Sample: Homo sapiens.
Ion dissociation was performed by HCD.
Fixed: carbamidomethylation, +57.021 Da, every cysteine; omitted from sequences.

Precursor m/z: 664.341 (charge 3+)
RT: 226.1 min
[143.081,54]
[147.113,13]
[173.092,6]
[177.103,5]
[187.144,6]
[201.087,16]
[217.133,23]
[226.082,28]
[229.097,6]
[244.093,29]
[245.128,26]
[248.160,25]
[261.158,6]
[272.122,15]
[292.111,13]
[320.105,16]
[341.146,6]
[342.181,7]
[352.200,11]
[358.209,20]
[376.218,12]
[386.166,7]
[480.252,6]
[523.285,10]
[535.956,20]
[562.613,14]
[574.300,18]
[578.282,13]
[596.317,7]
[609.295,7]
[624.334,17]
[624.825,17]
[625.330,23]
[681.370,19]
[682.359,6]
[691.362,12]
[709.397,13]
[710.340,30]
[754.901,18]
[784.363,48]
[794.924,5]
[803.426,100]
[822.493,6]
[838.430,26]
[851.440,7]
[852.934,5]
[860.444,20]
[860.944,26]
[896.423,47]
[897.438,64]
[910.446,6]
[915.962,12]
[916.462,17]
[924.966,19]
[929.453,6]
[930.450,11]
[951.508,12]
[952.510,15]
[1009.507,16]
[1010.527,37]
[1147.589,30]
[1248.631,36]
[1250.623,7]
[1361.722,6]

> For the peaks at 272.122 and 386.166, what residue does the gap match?
That is a gap of 114.044, so it matches asparagine (N) (residue mass 114.043).

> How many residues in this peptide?
A total of 17 residues.

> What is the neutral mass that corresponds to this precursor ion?
From (m/z − 1.00728) × 3 we get 1990.001 Da.

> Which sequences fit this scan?
AAENPFLTHLICTFQTK - 99%

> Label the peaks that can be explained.
143.081: b(2)
147.113: y(1)
173.092: internal AE-CO
201.087: internal AE
217.133: internal PF-CO
226.082: internal EN-H2O
244.093: internal EN
245.128: internal PF
248.160: y(2)
261.158: internal FL
272.122: b(3)
341.146: internal ENP
352.200: internal LTH
358.209: y(3)-H2O
376.218: y(3)
386.166: b(4)
523.285: y(4)
574.300: y(9)++
596.317: internal PFLTH
624.334: y(5)
624.825: y(10)++
625.330: y(10)++ 13C
681.370: y(11)++
709.397: internal PFLTHL
754.901: y(12)++
784.363: y(6)
803.426: y(13)++
851.440: y(14)-H2O++
860.444: y(14)++
860.944: y(14)++ 13C
897.438: y(7)
915.962: y(15)-H2O++
916.462: y(15)-NH3++
924.966: y(15)++
1010.527: y(8)
1147.589: y(9)
1248.631: y(10)
1361.722: y(11)

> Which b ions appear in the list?
b2, b3 and b4.

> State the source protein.
Protein kinase C delta type (PRKCD, Q05655), residues 404 to 420.

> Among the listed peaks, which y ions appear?
y1, y2, y3, y4, y5, y6, y7, y8, y9, y10, y11, y12, y13, y14 and y15.

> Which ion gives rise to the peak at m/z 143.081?
m/z 143.081 is due to b(2), that is, the first 2 residues (AA), charge 1+.